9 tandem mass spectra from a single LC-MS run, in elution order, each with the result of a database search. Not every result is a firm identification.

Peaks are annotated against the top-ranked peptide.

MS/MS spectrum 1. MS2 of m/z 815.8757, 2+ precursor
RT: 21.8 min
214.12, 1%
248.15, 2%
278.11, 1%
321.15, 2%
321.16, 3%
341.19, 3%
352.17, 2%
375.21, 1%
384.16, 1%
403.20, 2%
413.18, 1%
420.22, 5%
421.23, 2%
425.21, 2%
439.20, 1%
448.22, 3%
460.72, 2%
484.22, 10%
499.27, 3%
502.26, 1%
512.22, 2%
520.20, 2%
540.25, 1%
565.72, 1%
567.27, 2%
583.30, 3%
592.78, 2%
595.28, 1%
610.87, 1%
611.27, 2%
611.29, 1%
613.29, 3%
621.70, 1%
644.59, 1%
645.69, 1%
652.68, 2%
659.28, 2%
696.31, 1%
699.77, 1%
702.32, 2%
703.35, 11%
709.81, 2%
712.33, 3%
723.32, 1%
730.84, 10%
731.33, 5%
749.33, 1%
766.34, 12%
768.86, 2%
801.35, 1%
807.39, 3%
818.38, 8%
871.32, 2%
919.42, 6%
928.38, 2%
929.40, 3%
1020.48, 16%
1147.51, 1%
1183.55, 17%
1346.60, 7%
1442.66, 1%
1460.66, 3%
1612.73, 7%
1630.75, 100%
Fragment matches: 1630.75 is parent, 1183.55 is y10, 1020.48 is y9, 766.34 is y14^2, 703.35 is y6, 730.84 is y13^2, 818.38 is y7, 1346.60 is y11, 919.42 is y8, 712.33 is b7, 448.22 is b5, 1460.66 is y13, 341.19 is y2, 499.27 is y4, 702.32 is y12^2, 1442.66 is y13-H2O, 611.29 is b6, 384.16 is int. GYY, 801.35 is y7-NH3
Sequence: VAGGYYTTDGFSAH[Carbamidomethyl]K
Confidence: 0.70
Other possibilities: another sequence or form (0.30)

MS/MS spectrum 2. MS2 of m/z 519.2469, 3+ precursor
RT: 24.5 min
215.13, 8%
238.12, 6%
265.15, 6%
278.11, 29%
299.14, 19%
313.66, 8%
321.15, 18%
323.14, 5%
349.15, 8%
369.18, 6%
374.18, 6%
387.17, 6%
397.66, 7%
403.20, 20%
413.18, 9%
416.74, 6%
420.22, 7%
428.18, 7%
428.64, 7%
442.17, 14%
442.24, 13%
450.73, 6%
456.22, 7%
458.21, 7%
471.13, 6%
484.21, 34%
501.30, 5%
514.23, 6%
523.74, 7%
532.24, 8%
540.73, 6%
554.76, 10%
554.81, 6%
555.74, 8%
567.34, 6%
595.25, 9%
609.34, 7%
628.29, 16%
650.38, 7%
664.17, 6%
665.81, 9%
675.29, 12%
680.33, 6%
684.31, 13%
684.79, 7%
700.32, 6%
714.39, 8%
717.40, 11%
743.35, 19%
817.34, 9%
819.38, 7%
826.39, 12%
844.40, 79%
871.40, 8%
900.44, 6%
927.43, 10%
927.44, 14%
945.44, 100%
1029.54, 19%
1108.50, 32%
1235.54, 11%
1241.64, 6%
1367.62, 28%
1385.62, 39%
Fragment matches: 945.44 is y9, 844.40 is y8, 1385.62 is y13, 1108.50 is y10, 278.11 is int. GGY, 1367.62 is y13-H2O, 743.35 is y7, 684.31 is y13-H2O^2, 442.24 is y4, 826.39 is y8-H2O, 554.76 is y10^2, 927.43 is y9-H2O, 349.15 is int. AGGY, 428.18 is int. YYT, 684.79 is y13-NH3^2
Sequence: VAGGYYTTD[Dehydrated]GFSAHK
Confidence: 0.35
Other possibilities: another sequence or form (0.65)

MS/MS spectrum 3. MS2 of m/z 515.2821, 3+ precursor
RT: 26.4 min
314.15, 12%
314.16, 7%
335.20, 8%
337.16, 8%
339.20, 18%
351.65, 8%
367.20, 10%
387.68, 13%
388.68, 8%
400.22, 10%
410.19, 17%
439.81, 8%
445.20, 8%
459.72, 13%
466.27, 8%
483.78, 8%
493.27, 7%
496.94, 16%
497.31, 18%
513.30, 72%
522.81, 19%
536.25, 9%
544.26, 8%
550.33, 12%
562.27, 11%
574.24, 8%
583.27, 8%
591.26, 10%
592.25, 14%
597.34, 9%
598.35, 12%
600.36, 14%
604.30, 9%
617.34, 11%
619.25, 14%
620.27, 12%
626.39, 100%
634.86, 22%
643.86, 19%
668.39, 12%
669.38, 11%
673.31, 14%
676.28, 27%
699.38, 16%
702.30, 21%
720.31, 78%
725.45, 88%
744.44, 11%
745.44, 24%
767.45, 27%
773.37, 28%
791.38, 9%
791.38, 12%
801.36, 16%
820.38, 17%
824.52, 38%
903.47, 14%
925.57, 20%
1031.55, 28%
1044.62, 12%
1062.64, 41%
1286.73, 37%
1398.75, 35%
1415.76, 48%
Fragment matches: 626.39 is y6, 725.45 is y7, 720.31 is b7, 513.30 is y5, 1415.76 is y13, 1062.64 is y10, 824.52 is y8, 1286.73 is y12, 1398.75 is y13-NH3, 634.86 is y12-H2O^2, 702.30 is b7-H2O, 925.57 is y9, 522.81 is y10-H2O^2, 643.86 is y12^2, 410.19 is b8^2, 801.36 is b8-H2O, 699.38 is y13-H2O^2, 619.25 is b6, 600.36 is y11^2, 459.72 is b9^2, 1044.62 is y10-H2O, 400.22 is y4, 367.20 is int. ID[Dehydrated]GV, 351.65 is b7-H2O^2
Sequence: GAESHHTVVLID[Dehydrated]GVK
Confidence: 0.85
Other possibilities: another sequence or form (0.15)
PTMs: dehydration on D12
Molecular formula: C68H110N20O21
Theoretical neutral mass: 1542.8154 Da
Protein: Vitamin B12 receptor (CCNA_01826, A0A0H3C7I0)

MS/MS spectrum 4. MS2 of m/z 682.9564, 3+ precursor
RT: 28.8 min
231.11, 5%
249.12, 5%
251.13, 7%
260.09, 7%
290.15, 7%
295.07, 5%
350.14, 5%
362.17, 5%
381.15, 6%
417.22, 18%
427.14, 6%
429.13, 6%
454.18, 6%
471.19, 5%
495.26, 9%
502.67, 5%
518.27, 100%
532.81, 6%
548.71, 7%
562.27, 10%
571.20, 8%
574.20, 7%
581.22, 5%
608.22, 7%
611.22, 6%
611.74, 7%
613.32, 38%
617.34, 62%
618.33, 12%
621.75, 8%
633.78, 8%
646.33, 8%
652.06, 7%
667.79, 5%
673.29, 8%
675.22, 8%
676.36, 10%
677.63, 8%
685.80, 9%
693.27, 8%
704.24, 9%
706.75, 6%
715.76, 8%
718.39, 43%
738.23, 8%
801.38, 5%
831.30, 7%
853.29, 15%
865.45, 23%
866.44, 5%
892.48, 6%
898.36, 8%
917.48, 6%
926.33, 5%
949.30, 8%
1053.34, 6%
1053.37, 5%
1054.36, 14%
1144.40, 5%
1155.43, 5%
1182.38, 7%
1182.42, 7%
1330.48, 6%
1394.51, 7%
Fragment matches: 518.27 is y5, 617.34 is y6, 718.39 is y7, 865.45 is y8, 417.22 is y4, 853.29 is b8, 562.27 is y10^2, 898.36 is y17-NH3^2, 260.09 is int. N[Deamidated]GS, 1182.42 is b11, 1053.37 is b10, 350.14 is b3, 249.12 is int. FT, 231.11 is int. FT-H2O
Sequence: YADN[Deamidated]GSEDAEEFTVTANGR
Confidence: 0.90
PTMs: deamidation on N4
Molecular formula: C84H123N23O37
Theoretical neutral mass: 2045.8450 Da
Protein: Beta-barrel porin type 2 (CCNA_00162, A0A0H3C3X1)

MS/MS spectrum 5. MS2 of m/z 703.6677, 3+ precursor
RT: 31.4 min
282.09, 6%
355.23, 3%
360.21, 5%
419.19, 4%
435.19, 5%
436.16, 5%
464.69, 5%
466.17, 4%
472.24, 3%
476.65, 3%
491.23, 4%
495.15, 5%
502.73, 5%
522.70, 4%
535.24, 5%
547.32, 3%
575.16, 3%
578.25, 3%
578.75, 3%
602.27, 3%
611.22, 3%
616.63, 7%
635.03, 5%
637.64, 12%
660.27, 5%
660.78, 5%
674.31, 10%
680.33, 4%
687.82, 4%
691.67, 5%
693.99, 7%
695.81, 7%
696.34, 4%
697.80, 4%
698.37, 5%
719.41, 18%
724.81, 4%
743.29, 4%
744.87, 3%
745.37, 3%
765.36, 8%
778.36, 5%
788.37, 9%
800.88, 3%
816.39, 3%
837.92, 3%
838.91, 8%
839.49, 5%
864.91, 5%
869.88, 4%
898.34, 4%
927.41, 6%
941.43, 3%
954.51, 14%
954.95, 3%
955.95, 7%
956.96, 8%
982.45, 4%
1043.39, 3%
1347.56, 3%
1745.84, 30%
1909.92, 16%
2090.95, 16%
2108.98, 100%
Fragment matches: 1745.84 is y17, 719.41 is y7, 788.37 is y15^2, 435.19 is b4, 864.91 is y17-NH3^2, 360.21 is y7^2, 687.82 is y13-NH3^2, 696.34 is y13^2, 547.32 is y5, 745.37 is y14^2 iso1, 744.87 is y14^2, 837.92 is y16^2, 954.95 is y18^2, 1043.39 is b10
Sequence: AEYAVSPDTAIYATATGNKK with a potassium ion in place of a proton (+37.956 Da); the site is not settled
Confidence: 0.40
Other possibilities: another sequence or form (0.60)

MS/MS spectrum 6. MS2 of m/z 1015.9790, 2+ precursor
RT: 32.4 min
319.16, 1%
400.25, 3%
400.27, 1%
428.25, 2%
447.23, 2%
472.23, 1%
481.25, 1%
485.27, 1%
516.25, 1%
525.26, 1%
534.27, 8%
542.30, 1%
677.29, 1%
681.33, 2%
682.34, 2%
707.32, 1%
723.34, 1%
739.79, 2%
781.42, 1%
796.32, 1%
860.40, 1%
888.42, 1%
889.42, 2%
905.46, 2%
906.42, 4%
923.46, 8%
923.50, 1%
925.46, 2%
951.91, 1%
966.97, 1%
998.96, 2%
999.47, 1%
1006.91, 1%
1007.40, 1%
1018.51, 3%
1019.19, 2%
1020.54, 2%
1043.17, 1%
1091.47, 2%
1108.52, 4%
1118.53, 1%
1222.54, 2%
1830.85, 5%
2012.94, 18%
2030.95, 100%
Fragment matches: 2030.95 is parent, 923.46 is b10, 534.27 is y5, 1830.85 is y18, 906.42 is b10-NH3, 1108.52 is y10, 905.46 is b10-H2O, 428.25 is b4, 1222.54 is y11, 1091.47 is y10-NH3, 447.23 is y4, 681.33 is y6, 525.26 is b6-NH3, 485.27 is b5, 516.25 is y5-H2O, 542.30 is b6
Sequence: VTNIGGD[Dehydrated]GLNPNTDFSQGSR
Confidence: 0.40
Other possibilities: another sequence or form (0.60)

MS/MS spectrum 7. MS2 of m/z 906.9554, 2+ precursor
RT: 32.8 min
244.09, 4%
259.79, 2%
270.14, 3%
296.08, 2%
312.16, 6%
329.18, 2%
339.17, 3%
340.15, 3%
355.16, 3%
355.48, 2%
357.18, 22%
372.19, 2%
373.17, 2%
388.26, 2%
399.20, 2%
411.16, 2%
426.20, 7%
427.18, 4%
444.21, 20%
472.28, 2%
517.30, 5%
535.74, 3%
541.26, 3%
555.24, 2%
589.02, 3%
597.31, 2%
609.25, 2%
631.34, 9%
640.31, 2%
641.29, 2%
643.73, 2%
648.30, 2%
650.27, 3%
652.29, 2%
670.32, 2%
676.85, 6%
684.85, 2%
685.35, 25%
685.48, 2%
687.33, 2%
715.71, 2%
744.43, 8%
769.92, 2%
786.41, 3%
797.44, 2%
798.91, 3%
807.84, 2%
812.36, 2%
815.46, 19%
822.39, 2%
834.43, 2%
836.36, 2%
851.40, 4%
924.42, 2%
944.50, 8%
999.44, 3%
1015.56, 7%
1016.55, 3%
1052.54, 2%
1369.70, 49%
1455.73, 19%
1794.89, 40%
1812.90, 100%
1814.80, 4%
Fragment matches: 1812.90 is parent, 1369.70 is y12, 685.35 is y12^2, 357.18 is b3, 444.21 is b4, 815.46 is y7, 631.34 is y5, 944.50 is y8, 744.43 is y6, 426.20 is b4-H2O, 676.85 is y12-NH3^2, 517.30 is y4, 427.18 is b4-NH3, 244.09 is b2, 851.40 is b8-H2O, 340.15 is b3-NH3, 541.26 is b5, 339.17 is b3-H2O, 355.16 is int. PQ[Deamidated]Q, 555.24 is int. PQ[Deamidated]QAE, 388.26 is y3, 329.18 is a3, 652.29 is b6-H2O
Sequence: QDISPQ[Deamidated]QAEALNEQLK
Confidence: 0.55
Other possibilities: QDISPQQ[Deamidated]AEALNEQLK (0.40)
Protein: Small ribosomal subunit protein bS6 (rpsF, B8GVN6)

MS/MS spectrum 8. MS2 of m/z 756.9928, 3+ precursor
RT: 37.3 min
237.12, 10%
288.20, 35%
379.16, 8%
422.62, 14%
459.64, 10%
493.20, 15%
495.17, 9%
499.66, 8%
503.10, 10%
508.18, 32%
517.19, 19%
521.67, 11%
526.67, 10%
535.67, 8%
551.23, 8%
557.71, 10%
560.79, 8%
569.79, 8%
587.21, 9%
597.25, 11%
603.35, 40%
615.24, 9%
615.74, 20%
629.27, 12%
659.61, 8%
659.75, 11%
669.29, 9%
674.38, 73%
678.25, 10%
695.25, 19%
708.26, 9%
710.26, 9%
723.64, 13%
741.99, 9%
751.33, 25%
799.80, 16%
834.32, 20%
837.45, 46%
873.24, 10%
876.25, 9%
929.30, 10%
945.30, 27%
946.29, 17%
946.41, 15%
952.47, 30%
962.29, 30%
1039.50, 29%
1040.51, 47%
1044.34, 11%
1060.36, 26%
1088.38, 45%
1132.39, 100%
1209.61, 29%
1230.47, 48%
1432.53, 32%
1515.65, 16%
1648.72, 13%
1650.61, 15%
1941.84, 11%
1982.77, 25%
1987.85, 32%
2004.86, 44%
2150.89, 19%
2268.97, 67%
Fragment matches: 674.38 is y6, 2268.97 is parent, 1230.47 is b11, 837.45 is y7, 2004.86 is y18, 603.35 is y5, 288.20 is y2, 1432.53 is b13, 952.47 is y8, 1209.61 is y11, 1039.50 is y9, 1060.36 is b9, 751.33 is parent-NH3^3, 2150.89 is y19-NH3, 493.20 is b4, 237.12 is a2, 379.16 is b3, 560.79 is y10-H2O^2, 569.79 is y10^2
Sequence: TYNNEANTVAVSDYATVDLR plus an iron(III) ion in place of three protons (+52.911 Da), site not determined
Confidence: 0.90
Protein: Vitamin B12 receptor (CCNA_01826, A0A0H3C7I0)

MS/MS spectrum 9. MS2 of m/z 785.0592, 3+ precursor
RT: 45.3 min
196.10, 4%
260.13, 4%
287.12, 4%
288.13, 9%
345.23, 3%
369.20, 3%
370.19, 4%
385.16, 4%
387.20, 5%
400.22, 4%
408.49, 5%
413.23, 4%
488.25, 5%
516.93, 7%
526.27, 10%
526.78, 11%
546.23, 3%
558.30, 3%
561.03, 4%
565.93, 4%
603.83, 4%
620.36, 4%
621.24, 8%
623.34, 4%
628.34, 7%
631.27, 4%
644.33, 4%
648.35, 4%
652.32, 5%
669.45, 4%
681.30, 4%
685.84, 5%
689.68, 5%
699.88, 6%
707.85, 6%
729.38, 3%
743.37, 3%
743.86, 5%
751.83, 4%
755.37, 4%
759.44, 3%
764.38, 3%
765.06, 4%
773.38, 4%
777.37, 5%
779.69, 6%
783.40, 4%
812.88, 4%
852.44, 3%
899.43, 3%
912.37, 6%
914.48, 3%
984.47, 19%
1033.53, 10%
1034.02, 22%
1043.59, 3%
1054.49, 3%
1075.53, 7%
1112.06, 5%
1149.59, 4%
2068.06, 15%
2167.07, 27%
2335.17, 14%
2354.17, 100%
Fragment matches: 2167.07 is y21, 1034.02 is y20^2 iso1, 1033.53 is y20^2, 526.27 is y10^2, 288.13 is b2, 628.34 is y6, 1075.53 is y21-NH3^2, 707.85 is y13^2, 387.20 is b3, 777.37 is b14^2, 812.88 is b15^2, 783.40 is y8-NH3, 914.48 is y9, 345.23 is y3, 729.38 is y7, 743.37 is y14^2, 369.20 is b3-H2O
Sequence: WTVEN[Ammonia-loss]GVVASYIHNATAPDLGR
Confidence: 0.70
Other possibilities: another sequence or form (0.30)

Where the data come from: Sampled organism(s): Caulobacter vibrioides NA1000. Sample details: strain: NA1000; medium: PYE. The peptides come from proteins digested with trypsin. Data were collected on timsTOF Pro.